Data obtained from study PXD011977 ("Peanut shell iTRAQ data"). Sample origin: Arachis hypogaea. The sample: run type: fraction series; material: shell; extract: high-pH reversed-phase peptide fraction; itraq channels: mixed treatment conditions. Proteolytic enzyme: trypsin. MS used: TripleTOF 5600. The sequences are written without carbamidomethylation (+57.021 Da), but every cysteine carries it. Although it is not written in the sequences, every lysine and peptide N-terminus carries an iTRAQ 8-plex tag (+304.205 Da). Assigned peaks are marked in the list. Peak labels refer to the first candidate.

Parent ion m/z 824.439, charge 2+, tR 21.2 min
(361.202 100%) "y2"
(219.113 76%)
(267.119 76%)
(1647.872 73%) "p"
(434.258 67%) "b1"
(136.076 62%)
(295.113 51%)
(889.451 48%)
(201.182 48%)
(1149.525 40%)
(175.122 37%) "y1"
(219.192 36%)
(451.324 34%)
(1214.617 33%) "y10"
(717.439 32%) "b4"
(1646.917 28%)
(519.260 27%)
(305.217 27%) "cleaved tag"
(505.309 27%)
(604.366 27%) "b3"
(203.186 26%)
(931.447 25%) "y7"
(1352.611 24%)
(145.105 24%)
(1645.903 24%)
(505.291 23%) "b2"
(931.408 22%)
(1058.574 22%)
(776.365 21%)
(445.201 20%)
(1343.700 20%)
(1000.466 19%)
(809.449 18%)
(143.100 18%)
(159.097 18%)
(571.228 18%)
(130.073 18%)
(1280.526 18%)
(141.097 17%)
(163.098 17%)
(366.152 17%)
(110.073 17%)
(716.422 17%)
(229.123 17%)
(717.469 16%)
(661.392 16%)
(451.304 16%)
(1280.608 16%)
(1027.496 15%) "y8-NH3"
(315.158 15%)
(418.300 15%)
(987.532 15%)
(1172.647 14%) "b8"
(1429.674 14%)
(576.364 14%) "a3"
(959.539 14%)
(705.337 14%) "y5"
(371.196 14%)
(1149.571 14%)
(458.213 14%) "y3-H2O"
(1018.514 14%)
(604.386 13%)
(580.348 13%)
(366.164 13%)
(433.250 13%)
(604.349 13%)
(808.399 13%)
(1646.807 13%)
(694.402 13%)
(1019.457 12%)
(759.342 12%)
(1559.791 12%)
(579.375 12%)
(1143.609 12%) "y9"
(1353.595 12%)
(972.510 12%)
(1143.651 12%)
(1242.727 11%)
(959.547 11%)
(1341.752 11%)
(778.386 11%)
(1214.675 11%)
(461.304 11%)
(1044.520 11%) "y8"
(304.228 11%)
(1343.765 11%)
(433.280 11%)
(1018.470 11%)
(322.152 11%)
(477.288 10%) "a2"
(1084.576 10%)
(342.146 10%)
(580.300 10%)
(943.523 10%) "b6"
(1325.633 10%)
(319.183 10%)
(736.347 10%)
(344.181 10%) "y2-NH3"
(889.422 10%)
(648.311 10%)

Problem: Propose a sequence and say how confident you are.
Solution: EAVLPETQDWR - 0.99

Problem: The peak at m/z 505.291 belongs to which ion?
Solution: Peak m/z 505.291 -> b2: the first 2 residues (EA), charge 1+.